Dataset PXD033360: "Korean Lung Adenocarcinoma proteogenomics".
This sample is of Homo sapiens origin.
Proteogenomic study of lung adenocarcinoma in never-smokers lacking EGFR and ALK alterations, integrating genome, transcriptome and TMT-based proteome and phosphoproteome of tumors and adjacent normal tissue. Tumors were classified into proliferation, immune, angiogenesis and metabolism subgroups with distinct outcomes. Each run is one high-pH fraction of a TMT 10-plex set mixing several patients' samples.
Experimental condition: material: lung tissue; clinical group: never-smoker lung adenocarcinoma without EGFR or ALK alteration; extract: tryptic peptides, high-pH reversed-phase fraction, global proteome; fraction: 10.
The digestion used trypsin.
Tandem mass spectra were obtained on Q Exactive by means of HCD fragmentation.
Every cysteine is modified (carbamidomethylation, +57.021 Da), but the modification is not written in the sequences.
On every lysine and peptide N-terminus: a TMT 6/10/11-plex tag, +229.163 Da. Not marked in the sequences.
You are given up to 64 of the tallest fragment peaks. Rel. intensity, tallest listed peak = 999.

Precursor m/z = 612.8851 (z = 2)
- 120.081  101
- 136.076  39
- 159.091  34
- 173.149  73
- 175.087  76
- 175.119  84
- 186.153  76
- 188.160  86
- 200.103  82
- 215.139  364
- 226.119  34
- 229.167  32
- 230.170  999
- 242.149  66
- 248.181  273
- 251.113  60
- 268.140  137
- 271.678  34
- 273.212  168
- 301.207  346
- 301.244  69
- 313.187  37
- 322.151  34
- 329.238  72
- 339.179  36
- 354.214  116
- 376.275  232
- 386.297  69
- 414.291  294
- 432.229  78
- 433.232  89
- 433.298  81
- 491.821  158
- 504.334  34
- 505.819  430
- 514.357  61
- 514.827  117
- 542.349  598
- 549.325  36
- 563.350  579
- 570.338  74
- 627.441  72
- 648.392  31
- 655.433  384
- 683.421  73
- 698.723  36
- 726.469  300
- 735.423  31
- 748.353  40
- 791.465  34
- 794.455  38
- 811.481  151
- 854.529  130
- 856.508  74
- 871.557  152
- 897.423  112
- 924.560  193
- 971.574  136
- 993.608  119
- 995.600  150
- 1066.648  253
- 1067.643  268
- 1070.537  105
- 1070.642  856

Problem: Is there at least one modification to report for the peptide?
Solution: No, none.

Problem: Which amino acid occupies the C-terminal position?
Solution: That is valine (V).

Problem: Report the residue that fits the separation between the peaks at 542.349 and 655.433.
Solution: The step is 113.084; leucine or isoleucine (L/I) has residue mass 113.084 and matches it.

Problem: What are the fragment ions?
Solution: 215.139 [y_2+ +PV], 570.338 [y_5+ +AQR], 683.421 [y_6+ +L], 811.481 [y_7+ +Q], 924.560 [y_8+ +L], 301.207 [b_1+ +A], 414.291 [b_2+ +L], 542.349 [b_3+ +Q], 655.433 [b_4+ +L], 726.469 [b_5+ +A], 854.529 [b_6+ +Q], 505.819 [b_7++ +R], 354.214 [y_3-NH3+], 794.455 [y_7-NH3+], 993.608 [b_7-NH3+], 273.212 [a_1+], 386.297 [a_2+], 514.357 [a_3+], 627.441 [a_4+], 313.187 [internal-QLA], 230.170 [cleaved tag]

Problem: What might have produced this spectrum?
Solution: ALQLAQRPV
Certainty: confident, 99%
Could also be: none in contention

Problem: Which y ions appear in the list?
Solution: y2, y5, y6, y7 and y8.

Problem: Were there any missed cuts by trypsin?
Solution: None present.

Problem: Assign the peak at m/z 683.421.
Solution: m/z 683.421, ion y_6+, the last 6 residues (LAQRPV), charge 1+.

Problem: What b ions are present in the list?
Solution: b1, b2, b3, b4, b5, b6 and b7.